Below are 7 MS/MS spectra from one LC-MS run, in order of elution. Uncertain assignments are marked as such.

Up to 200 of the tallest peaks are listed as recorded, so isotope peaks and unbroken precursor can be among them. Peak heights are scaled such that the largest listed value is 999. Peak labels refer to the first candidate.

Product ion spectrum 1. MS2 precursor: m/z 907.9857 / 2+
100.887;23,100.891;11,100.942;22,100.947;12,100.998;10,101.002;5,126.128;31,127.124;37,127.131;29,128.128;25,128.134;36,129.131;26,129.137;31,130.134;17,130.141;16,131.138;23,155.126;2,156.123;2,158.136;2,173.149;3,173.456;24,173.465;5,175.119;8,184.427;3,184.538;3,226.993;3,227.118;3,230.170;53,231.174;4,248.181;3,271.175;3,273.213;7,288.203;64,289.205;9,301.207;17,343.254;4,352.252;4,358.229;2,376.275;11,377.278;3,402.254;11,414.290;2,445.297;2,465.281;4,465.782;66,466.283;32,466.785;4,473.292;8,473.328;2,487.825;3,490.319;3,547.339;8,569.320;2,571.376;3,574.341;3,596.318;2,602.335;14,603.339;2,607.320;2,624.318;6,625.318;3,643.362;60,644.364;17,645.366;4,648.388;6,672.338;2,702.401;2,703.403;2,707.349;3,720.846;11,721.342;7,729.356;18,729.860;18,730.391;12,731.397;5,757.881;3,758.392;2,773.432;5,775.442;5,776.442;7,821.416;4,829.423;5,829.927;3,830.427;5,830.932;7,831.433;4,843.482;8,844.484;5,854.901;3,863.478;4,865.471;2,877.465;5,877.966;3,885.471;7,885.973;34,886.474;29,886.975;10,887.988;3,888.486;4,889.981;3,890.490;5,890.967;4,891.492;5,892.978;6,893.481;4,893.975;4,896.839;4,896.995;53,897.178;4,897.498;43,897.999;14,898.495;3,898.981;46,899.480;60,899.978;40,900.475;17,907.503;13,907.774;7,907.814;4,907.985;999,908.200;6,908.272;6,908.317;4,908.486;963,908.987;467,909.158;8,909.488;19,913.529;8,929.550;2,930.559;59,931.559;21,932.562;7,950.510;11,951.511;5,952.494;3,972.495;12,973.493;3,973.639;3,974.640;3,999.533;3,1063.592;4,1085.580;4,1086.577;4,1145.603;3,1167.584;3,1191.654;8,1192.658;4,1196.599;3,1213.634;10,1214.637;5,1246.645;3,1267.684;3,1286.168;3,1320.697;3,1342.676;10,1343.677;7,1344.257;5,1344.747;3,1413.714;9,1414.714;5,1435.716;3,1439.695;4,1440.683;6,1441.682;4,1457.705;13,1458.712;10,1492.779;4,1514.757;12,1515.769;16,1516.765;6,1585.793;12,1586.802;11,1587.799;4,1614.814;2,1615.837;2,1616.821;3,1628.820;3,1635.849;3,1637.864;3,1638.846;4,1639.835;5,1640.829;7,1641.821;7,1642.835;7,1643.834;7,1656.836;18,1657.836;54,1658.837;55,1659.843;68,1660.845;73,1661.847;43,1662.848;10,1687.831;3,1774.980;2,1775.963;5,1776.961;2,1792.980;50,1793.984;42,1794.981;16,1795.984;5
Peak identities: -
Peptide: no peptide assigned
Neutral mass: 1813.957 Da

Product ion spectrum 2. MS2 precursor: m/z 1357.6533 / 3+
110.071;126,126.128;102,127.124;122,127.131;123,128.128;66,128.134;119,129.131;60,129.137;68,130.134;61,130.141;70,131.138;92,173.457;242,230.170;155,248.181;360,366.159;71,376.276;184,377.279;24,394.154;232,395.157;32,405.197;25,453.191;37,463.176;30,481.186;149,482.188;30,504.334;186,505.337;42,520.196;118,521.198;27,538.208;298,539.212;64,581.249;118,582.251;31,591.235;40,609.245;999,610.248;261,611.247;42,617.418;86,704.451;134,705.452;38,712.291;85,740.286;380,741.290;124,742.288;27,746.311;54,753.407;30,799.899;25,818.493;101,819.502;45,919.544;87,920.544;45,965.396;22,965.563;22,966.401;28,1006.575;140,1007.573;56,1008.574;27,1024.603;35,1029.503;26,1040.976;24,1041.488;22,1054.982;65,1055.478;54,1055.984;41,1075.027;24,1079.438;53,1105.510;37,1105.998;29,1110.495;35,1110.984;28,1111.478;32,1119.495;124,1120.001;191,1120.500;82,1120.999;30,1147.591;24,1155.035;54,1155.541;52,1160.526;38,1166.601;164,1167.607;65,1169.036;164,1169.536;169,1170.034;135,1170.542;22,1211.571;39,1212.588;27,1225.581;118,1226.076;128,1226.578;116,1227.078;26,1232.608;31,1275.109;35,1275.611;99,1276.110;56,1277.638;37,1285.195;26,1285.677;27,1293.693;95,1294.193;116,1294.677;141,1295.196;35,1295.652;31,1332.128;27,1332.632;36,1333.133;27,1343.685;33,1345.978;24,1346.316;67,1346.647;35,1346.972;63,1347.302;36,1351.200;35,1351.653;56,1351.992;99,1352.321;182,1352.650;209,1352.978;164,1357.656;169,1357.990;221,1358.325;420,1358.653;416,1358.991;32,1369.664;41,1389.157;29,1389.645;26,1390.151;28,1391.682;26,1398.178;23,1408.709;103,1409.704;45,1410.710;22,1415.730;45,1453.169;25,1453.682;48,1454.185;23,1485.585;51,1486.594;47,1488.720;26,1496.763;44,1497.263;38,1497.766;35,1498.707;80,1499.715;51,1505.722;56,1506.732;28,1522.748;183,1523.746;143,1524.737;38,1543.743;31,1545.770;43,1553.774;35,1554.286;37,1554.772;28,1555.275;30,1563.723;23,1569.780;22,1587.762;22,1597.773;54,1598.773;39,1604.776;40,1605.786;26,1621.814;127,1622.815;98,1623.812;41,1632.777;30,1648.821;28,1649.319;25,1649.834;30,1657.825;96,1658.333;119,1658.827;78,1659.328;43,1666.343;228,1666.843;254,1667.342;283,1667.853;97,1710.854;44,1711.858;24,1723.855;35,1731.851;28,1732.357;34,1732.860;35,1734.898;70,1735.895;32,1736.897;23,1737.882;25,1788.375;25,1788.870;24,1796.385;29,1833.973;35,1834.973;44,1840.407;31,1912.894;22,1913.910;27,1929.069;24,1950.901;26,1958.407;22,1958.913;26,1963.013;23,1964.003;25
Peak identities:
mz,ion
376.276,y1+
504.334,y2+
617.418,y3+
704.451,y4+
818.493,y5+
919.544,y6+
1006.575,y7+
1166.601,y8+
1294.677,y9+
1408.709,y10+
1522.748,y11+
1621.814,y12+
1734.898,y13+
1833.973,y14+
1963.013,y15+
1211.571,b9+
1054.982,b17++
1119.495,b18++
1169.036,b19++
1225.581,b20++
1275.109,b21++
1332.128,b22++
1389.157,b23++
1453.169,b24++
1277.638,y9-NH3+
1391.682,y10-NH3+
1505.722,y11-NH3+
1604.776,y12-NH3+
1110.495,b18-H2O++
1160.526,b19-NH3++
1351.653,precursor-H2O+++
1357.656,precursor+++
110.071,imm(H)
230.170,intact tag
126.128,tag reporter
127.124,tag reporter
127.131,tag reporter
128.128,tag reporter
128.134,tag reporter
129.131,tag reporter
129.137,tag reporter
130.134,tag reporter
130.141,tag reporter
131.138,tag reporter
377.279,y1+ 13C
505.337,y2+ 13C
705.452,y4+ 13C
819.502,y5+ 13C
920.544,y6+ 13C
1007.573,y7+ 13C
1008.574,y7+ 13C2
1055.478,b17++ 13C
1055.984,b17++ 13C2
1120.001,b18++ 13C
1120.500,b18++ 13C2
1120.999,b18++ 13C3
1167.607,y8+ 13C
1169.536,b19++ 13C
1170.034,b19++ 13C2
1170.542,b19++ 13C3
1226.076,b20++ 13C
1226.578,b20++ 13C2
1227.078,b20++ 13C3
1275.611,b21++ 13C
1276.110,b21++ 13C2
1332.632,b22++ 13C
1333.133,b22++ 13C2
1351.992,precursor-H2O+++ 13C
1352.321,precursor-H2O+++ 13C2
1352.650,precursor-H2O+++ 13C3
1357.990,precursor+++ 13C
1358.325,precursor+++ 13C2
1358.653,precursor+++ 13C3
1409.704,y10+ 13C
1410.710,y10+ 13C2
1453.682,b24++ 13C
1454.185,b24++ 13C2
1506.732,y11-NH3+ 13C
1523.746,y11+ 13C
1524.737,y11+ 13C2
1605.786,y12-NH3+ 13C
1622.815,y12+ 13C
1623.812,y12+ 13C2
1735.895,y13+ 13C
1736.897,y13+ 13C2
1834.973,y14+ 13C
1964.003,y15+ 13C
Peptide: [TMT6plex]-C[Carbamidomethyl]IHSGAMPQNYQ[Ammonia-loss]DSLGHEVIVNNQC[Carbamidomethyl]STNSLQK[TMT6plex]
Chance of being right: 0.35
Close rivals: [TMT6plex]-C[Carbamidomethyl]IHSGAMPQN[Ammonia-loss]YQDSLGHEVIVNNQC[Carbamidomethyl]STNSLQK[TMT6plex], probability 0.25; [TMT6plex]-C[Carbamidomethyl]IHSGAMPQ[Ammonia-loss]NYQDSLGHEVIVNNQC[Carbamidomethyl]STNSLQK[TMT6plex], probability 0.10; other, probability 0.30
The doubt is over which residue is modified.
Neutral mass: 4069.938 Da

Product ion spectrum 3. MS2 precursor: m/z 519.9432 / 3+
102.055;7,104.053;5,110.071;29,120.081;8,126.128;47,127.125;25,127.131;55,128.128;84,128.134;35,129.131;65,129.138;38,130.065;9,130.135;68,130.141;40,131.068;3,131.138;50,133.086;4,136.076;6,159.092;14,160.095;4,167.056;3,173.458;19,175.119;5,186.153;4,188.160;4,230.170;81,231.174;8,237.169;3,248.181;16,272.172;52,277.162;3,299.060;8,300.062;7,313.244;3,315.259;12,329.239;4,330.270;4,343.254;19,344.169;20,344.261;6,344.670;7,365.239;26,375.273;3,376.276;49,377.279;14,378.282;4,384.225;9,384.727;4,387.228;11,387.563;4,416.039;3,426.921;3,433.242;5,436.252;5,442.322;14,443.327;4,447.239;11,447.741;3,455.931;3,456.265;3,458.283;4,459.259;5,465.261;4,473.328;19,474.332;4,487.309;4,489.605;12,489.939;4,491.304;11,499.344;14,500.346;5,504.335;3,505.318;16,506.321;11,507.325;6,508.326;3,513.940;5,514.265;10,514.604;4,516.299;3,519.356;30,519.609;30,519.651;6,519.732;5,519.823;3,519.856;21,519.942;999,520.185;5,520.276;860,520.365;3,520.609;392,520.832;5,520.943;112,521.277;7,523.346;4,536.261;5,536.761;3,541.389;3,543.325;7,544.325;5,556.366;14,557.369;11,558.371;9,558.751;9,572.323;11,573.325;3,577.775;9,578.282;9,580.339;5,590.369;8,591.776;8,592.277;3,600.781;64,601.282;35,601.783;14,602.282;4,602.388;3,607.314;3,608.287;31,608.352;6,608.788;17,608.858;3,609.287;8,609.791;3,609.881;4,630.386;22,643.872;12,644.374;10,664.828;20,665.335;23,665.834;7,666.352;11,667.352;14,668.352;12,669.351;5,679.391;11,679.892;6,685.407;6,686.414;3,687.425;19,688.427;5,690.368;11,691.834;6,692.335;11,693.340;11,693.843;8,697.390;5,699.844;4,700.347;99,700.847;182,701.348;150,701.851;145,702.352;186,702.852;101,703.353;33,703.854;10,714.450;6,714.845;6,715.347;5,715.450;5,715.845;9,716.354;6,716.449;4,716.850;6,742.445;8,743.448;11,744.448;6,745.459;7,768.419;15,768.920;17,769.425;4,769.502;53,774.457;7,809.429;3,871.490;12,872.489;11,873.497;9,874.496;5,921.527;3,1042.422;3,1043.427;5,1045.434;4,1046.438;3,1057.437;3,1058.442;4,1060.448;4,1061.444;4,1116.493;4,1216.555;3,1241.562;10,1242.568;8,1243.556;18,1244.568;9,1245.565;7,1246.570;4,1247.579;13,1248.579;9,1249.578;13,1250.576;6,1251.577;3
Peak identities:
mz,ion
376.276,y1+
344.169,y3++
1116.493,y7+
558.751,y7++
608.287,y8++
343.254,b1+
442.322,b2+
499.344,b3+
556.366,b4+
742.445,b5+
871.490,b6+
315.259,a1+
714.450,a5+
513.940,precursor-H2O+++
514.265,precursor-NH3+++
519.942,precursor+++
102.055,imm(E)
159.092,imm(W)
230.170,intact tag
126.128,tag reporter
127.125,tag reporter
127.131,tag reporter
128.128,tag reporter
128.134,tag reporter
129.131,tag reporter
129.138,tag reporter
130.135,tag reporter
130.141,tag reporter
131.138,tag reporter
160.095,imm(W) 13C
231.174,intact tag 13C
344.261,b1+ 13C
344.670,y3++ 13C
377.279,y1+ 13C
378.282,y1+ 13C2
443.327,b2+ 13C
500.346,b3+ 13C
514.604,precursor-NH3+++ 13C
520.276,precursor+++ 13C
520.609,precursor+++ 13C2
520.943,precursor+++ 13C3
557.369,b4+ 13C
608.788,y8++ 13C
609.287,y8++ 13C2
609.791,y8++ 13C3
715.450,a5+ 13C
716.449,a5+ 13C2
872.489,b6+ 13C
873.497,b6+ 13C2
874.496,b6+ 13C3
Peptide: [TMT6plex]-IVGGWEC[Carbamidomethyl]EK[TMT6plex] and a sodium ion in place of a proton (+21.982 Da), position not fixed by the fragments
Chance of being right: 0.40
Close rivals: other, probability 0.60
Neutral mass: 1556.808 Da

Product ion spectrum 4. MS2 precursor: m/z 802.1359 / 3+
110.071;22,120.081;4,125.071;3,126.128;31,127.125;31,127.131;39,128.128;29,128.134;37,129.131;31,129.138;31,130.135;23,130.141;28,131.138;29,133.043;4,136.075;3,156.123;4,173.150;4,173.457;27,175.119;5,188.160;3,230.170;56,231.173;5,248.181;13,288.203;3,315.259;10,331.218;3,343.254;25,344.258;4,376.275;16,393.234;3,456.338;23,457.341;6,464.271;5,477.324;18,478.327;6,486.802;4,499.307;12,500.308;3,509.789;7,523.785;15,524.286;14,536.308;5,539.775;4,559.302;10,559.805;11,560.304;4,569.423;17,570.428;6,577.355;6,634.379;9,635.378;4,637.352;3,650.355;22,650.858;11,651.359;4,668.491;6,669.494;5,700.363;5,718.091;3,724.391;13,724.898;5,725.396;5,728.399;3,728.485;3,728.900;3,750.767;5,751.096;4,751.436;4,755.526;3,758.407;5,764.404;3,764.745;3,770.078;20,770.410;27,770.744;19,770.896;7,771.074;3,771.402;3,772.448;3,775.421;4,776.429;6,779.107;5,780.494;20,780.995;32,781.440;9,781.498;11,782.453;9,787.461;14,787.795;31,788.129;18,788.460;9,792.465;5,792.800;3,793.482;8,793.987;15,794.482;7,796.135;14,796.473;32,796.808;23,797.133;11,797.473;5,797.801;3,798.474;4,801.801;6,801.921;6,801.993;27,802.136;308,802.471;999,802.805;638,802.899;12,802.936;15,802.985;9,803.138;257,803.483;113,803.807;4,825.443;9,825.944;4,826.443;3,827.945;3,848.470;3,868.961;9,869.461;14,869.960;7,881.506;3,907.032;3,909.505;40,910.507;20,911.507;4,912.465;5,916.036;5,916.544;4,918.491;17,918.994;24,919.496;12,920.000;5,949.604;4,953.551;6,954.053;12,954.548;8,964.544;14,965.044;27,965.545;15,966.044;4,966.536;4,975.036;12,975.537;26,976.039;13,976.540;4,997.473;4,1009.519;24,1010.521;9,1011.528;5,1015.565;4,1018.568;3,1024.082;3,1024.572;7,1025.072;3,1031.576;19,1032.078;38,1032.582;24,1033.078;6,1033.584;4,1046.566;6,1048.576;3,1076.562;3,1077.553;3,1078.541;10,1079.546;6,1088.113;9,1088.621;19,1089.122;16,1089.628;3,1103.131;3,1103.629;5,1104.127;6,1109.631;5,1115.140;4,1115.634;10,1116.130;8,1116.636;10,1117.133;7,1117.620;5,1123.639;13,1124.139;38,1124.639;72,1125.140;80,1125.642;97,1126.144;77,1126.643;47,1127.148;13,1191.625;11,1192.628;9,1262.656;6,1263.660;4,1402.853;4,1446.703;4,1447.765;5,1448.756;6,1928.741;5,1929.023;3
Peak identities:
mz,ion
376.275,y1+
477.324,y2+
949.604,y4+
724.391,y8++
825.443,y10++
868.961,y11++
918.491,y12++
975.036,y13++
650.355,y13+++
1031.576,y14++
343.254,b1+
456.338,b2+
569.423,b3+
668.491,b4+
755.526,b5+
907.032,b12++
964.544,b13++
315.259,a1+
796.135,precursor-H2O+++
802.136,precursor+++
136.075,imm(Y)
230.170,intact tag
126.128,tag reporter
127.125,tag reporter
127.131,tag reporter
128.128,tag reporter
128.134,tag reporter
129.131,tag reporter
129.138,tag reporter
130.135,tag reporter
130.141,tag reporter
131.138,tag reporter
231.173,intact tag 13C
344.258,b1+ 13C
457.341,b2+ 13C
478.327,y2+ 13C
570.428,b3+ 13C
669.494,b4+ 13C
724.898,y8++ 13C
725.396,y8++ 13C2
796.473,precursor-H2O+++ 13C
796.808,precursor-H2O+++ 13C2
825.944,y10++ 13C
826.443,y10++ 13C2
869.461,y11++ 13C
869.960,y11++ 13C2
918.994,y12++ 13C
919.496,y12++ 13C2
920.000,y12++ 13C3
965.044,b13++ 13C
965.545,b13++ 13C2
966.044,b13++ 13C3
975.537,y13++ 13C
976.039,y13++ 13C2
976.540,y13++ 13C3
1032.078,y14++ 13C
1032.582,y14++ 13C2
1033.078,y14++ 13C3
Peptide: [TMT6plex]-LLIVSTTPYSEK[TMT6plex]DTK[TMT6plex] with a sodium ion in place of a proton (+21.982 Da); the site is not settled
Chance of being right: 0.90
Neutral mass: 2403.386 Da

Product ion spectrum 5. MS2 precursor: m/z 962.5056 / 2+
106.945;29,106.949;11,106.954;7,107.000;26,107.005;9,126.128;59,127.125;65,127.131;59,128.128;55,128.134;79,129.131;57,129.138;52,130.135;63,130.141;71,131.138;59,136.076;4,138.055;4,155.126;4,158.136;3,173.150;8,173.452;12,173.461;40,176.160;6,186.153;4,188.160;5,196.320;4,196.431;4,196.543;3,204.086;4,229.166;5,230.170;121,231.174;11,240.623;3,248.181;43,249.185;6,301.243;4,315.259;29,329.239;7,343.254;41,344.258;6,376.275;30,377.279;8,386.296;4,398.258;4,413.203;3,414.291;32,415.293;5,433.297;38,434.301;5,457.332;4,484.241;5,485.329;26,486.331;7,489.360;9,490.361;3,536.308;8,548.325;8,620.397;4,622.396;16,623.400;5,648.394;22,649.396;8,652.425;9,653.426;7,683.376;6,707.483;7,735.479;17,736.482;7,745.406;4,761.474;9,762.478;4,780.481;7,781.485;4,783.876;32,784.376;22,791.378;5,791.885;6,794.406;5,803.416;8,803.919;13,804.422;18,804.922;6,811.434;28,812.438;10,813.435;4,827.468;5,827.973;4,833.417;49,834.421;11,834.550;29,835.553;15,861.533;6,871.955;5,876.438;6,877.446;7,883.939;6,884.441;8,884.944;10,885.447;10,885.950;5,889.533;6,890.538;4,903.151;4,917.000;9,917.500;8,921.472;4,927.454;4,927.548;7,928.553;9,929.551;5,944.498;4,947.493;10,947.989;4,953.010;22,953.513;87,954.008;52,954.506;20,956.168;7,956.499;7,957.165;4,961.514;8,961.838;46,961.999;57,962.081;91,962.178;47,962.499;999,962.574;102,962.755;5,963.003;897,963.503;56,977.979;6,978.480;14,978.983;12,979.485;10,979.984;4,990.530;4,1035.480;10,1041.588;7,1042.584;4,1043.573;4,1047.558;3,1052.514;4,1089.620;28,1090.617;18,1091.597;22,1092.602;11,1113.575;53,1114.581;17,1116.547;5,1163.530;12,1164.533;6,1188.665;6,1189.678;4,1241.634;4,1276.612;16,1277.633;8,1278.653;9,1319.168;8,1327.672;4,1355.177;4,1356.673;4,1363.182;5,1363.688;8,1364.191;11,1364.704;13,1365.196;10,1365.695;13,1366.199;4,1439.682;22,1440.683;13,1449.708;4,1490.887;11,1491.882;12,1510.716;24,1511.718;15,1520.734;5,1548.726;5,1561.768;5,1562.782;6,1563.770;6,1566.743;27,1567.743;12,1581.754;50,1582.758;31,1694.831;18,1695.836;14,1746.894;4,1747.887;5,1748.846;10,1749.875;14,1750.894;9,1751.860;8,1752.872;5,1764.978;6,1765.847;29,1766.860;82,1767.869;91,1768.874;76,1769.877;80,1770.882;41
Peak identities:
mz,ion
376.275,y1+
536.308,y2+
683.376,y3+
811.434,y4+
1035.480,y6+
1163.530,y7+
1276.612,y8+
1439.682,y9+
1510.716,y10+
1581.754,y11+
791.378,y11++
343.254,b1+
414.291,b2+
485.329,b3+
648.394,b4+
761.474,b5+
889.533,b6+
1113.575,b8+
1241.634,b9+
1548.726,b11+
794.406,y4-NH3+
315.259,a1+
386.296,a2+
457.332,a3+
620.397,a4+
861.533,a6+
1520.734,a11+
962.499,precursor++
136.076,imm(Y)
230.170,intact tag
126.128,tag reporter
127.125,tag reporter
127.131,tag reporter
128.128,tag reporter
128.134,tag reporter
129.131,tag reporter
129.138,tag reporter
130.135,tag reporter
130.141,tag reporter
131.138,tag reporter
231.174,intact tag 13C
344.258,b1+ 13C
377.279,y1+ 13C
415.293,b2+ 13C
486.331,b3+ 13C
649.396,b4+ 13C
762.478,b5+ 13C
791.885,y11++ 13C
812.438,y4+ 13C
813.435,y4+ 13C2
890.538,b6+ 13C
963.003,precursor++ 13C
963.503,precursor++ 13C2
1114.581,b8+ 13C
1164.533,y7+ 13C
1440.683,y9+ 13C
1511.718,y10+ 13C
1582.758,y11+ 13C
Peptide: [TMT6plex]-IAAYLQSDQFC[Carbamidomethyl]K[TMT6plex] with a sodium ion in place of a proton (+21.982 Da); the site is not settled
Chance of being right: 0.90
Neutral mass: 1922.997 Da

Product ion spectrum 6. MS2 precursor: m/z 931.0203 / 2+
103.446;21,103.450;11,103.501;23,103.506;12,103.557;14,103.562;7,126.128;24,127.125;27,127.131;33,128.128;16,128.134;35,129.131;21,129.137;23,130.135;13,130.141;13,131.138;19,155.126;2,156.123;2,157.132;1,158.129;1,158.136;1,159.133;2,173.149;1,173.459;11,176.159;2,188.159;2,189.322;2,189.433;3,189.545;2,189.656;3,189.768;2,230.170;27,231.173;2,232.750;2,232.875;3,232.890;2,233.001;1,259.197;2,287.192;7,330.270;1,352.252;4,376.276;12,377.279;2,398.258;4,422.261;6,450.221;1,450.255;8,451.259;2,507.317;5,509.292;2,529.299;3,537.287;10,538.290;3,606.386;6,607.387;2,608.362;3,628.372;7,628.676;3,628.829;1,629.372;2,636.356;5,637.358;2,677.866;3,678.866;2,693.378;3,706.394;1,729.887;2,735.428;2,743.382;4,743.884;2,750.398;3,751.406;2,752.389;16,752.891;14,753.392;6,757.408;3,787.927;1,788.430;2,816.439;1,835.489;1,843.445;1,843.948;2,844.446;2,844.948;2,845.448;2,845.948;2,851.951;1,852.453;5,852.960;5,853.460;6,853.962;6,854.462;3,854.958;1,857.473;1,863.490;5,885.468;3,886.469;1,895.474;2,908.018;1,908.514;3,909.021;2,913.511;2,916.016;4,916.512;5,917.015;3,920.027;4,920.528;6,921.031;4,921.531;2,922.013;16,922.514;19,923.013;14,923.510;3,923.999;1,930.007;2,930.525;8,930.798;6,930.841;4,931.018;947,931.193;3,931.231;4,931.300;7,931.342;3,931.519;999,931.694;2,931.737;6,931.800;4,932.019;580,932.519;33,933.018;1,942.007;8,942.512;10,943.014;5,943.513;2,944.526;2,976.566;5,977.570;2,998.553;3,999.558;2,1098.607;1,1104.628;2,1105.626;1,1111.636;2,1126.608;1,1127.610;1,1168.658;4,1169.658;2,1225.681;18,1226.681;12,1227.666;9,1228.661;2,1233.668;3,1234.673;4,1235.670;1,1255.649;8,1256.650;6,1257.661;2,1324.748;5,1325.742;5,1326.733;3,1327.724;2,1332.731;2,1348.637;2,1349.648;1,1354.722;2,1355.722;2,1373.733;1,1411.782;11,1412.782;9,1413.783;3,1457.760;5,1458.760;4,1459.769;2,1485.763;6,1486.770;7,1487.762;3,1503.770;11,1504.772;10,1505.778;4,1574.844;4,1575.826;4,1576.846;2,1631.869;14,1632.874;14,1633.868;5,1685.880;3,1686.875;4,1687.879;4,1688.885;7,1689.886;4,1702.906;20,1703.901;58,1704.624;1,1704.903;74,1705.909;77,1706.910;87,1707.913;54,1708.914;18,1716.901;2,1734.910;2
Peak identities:
mz,ion
376.276,y1+
507.317,y2+
606.386,y3+
757.408,y4+
885.468,y5+
998.553,y6+
1111.636,y7+
1168.658,y8+
1225.681,y9+
1324.748,y10+
1411.782,y11+
706.394,y11++
1574.844,y12+
787.927,y12++
287.192,b1+
450.255,b2+
537.287,b3+
636.356,b4+
693.378,b5+
750.398,b6+
863.490,b7+
976.566,b8+
1104.628,b9+
1255.649,b10+
1354.722,b11+
1485.763,b12+
259.197,a1+
422.261,a2+
509.292,a3+
608.362,a4+
835.489,a7+
1457.760,a12+
922.013,precursor-H2O++
931.018,precursor++
230.170,intact tag
126.128,tag reporter
127.125,tag reporter
127.131,tag reporter
128.128,tag reporter
128.134,tag reporter
129.131,tag reporter
129.137,tag reporter
130.135,tag reporter
130.141,tag reporter
131.138,tag reporter
231.173,intact tag 13C
377.279,y1+ 13C
451.259,b2+ 13C
538.290,b3+ 13C
607.387,y3+ 13C
637.358,b4+ 13C
751.406,b6+ 13C
788.430,y12++ 13C
886.469,y5+ 13C
922.514,precursor-H2O++ 13C
923.013,precursor-H2O++ 13C2
923.510,precursor-H2O++ 13C3
977.570,b8+ 13C
999.558,y6+ 13C
1105.626,b9+ 13C
1169.658,y8+ 13C
1226.681,y9+ 13C
1256.650,b10+ 13C
1257.661,b10+ 13C2
1325.742,y10+ 13C
1355.722,b11+ 13C
1412.782,y11+ 13C
1413.783,y11+ 13C2
1458.760,a12+ 13C
1459.769,a12+ 13C2
1486.770,b12+ 13C
1487.762,b12+ 13C2
Peptide: [TMT6plex]-GYSVGGLLQEVMK[TMT6plex] plus a sodium ion in place of a proton (+21.982 Da), site not determined
Chance of being right: 0.90
Neutral mass: 1860.026 Da

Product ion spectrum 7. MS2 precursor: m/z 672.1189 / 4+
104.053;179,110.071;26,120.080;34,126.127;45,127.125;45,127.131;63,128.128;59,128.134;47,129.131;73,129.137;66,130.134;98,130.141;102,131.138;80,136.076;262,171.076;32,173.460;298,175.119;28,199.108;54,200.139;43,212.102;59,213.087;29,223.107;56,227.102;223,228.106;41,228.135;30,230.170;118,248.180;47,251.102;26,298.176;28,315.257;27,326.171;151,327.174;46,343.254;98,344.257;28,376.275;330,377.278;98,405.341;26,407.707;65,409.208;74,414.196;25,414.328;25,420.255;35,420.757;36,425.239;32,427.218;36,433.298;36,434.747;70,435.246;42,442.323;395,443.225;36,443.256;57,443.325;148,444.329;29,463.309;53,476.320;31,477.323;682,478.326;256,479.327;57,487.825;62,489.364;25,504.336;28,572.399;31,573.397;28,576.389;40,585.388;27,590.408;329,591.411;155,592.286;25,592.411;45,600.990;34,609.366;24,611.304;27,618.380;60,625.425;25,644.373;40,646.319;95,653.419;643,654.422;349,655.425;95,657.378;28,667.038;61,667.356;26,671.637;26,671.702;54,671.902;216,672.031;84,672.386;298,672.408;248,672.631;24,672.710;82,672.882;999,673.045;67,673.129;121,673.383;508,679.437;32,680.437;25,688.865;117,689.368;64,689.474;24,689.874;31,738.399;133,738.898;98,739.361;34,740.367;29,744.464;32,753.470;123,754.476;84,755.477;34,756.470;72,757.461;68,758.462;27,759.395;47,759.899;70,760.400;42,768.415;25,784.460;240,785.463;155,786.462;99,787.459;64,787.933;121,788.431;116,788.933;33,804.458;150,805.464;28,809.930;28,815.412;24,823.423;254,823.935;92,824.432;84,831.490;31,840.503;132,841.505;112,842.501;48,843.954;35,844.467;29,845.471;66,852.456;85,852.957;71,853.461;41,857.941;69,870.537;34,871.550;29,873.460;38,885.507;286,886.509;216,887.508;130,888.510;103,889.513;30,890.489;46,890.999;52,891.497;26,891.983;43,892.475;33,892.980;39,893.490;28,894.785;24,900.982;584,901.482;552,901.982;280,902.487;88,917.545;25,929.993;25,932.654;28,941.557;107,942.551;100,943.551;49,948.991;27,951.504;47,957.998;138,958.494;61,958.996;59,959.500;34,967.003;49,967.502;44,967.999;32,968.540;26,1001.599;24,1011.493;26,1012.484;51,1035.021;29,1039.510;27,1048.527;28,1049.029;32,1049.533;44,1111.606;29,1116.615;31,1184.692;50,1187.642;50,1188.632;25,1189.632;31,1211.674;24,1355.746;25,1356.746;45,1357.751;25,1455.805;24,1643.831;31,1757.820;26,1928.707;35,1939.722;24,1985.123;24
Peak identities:
mz,ion
376.275,y1+
477.323,y2+
590.408,y3+
753.470,y4+
840.503,y5+
420.757,y5++
941.557,y6+
688.865,y10++
738.399,y11++
787.933,y12++
852.456,y13++
900.982,y14++
951.504,y15++
343.254,b1+
442.323,b2+
653.419,b4+
784.460,b5+
885.507,b6+
1111.606,b8+
572.399,y3-H2O+
891.983,y14-H2O++
315.257,a1+
414.328,a2+
625.425,a4+
199.108,int TP
200.139,int QV-CO
212.102,int PN
223.107,int SY-CO
227.102,int PE
228.135,int QV
251.102,int SY
326.171,int PEV
425.239,int PEVV
427.218,int TPEV
104.053,imm(M)
136.076,imm(Y)
230.170,intact tag
126.127,tag reporter
127.125,tag reporter
127.131,tag reporter
128.128,tag reporter
128.134,tag reporter
129.131,tag reporter
129.137,tag reporter
130.134,tag reporter
130.141,tag reporter
131.138,tag reporter
228.106,int PE 13C
327.174,int PEV 13C
344.257,b1+ 13C
377.278,y1+ 13C
443.325,b2+ 13C
444.329,b2+ 13C2
478.326,y2+ 13C
479.327,y2+ 13C2
591.411,y3+ 13C
592.411,y3+ 13C2
654.422,b4+ 13C
655.425,b4+ 13C2
689.368,y10++ 13C
689.874,y10++ 13C2
738.898,y11++ 13C
754.476,y4+ 13C
755.477,y4+ 13C2
785.463,b5+ 13C
786.462,b5+ 13C2
787.459,b5+ 13C3
788.431,y12++ 13C
788.933,y12++ 13C2
841.505,y5+ 13C
842.501,y5+ 13C2
852.957,y13++ 13C
853.461,y13++ 13C2
886.509,b6+ 13C
887.508,b6+ 13C2
888.510,b6+ 13C3
901.482,y14++ 13C
901.982,y14++ 13C2
902.487,y14++ 13C3
Peptide: [TMT6plex]-LVPNMTPEVVGEQVTSYLTK[TMT6plex] with a sodium ion in place of a proton (+21.982 Da) (unlocalised)
Chance of being right: 0.90
Neutral mass: 2684.446 Da

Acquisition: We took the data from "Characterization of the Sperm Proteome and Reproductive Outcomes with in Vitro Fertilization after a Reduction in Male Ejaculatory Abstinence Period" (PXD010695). The sample was obtained from Homo sapiens. Sample conditions: material: sperm from semen; clinical group: normal. Peptides were produced with trypsin as the protease. Acquired on Orbitrap Fusion with HCD.